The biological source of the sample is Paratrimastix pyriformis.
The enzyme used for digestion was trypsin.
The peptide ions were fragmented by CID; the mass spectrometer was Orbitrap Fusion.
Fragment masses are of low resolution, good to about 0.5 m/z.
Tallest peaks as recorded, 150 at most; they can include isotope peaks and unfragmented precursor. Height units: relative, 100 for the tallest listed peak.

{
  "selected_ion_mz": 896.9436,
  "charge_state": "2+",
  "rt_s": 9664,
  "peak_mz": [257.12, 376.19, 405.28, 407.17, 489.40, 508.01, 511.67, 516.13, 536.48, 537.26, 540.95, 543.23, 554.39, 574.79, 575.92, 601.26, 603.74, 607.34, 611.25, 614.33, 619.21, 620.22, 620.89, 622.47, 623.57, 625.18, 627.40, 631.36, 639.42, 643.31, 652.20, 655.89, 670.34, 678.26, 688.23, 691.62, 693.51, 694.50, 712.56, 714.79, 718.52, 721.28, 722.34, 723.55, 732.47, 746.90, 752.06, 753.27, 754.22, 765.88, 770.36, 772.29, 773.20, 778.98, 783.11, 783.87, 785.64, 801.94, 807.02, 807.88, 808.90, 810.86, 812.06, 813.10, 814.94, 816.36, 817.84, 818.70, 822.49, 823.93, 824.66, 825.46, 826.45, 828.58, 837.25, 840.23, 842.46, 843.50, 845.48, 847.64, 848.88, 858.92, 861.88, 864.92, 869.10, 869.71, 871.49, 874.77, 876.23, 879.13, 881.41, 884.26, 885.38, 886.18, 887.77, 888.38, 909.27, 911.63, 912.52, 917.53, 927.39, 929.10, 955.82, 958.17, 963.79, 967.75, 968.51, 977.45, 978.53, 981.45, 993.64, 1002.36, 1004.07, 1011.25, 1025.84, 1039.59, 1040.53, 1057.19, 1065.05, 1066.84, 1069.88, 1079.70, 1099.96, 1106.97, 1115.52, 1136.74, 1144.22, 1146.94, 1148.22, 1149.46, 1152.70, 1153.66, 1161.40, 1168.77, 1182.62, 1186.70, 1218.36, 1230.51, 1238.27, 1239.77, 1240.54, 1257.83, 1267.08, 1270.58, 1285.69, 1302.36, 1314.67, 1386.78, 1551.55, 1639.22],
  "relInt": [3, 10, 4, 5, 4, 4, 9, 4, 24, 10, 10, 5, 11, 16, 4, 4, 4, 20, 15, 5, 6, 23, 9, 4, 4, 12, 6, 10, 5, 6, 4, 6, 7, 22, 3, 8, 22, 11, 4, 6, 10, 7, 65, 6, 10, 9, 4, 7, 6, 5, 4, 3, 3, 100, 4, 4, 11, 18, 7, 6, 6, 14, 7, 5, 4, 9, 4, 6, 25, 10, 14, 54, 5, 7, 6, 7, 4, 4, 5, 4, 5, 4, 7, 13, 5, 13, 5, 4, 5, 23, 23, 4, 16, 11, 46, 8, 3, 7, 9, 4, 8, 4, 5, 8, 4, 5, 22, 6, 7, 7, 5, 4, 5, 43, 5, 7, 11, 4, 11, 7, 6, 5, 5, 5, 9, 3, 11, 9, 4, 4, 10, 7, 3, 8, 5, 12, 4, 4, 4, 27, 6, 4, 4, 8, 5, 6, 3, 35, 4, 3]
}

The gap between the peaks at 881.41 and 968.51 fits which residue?
The interval measures 87.10 and matches serine (S), residue mass 87.03.

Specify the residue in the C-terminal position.
Methionine, symbol M.

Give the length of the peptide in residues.
14 residues in total.

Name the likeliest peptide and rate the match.
[TMT6plex]-DYVAFSQQAFGLSM, 0.99

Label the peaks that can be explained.
  407.17 y4
  554.39 y5
  881.41 y8
  968.51 y9
  1115.52 y10
  1186.70 y11
  1285.69 y12
  607.34 b3
  678.26 b4
  825.46 b5
  912.52 b6
  1040.53 b7
  1168.77 b8
  1239.77 b9
  1386.78 b10
  887.77 precursor-H2O^2+
  826.45 b5 M+1

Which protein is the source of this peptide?
Hect e3 ubiquitin (PAPYR_1163, A0ABQ8UUA3), residues 160 to 173; it is shared, with other genes numbering 1.

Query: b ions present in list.
b3, b4, b5, b6, b7, b8, b9 and b10.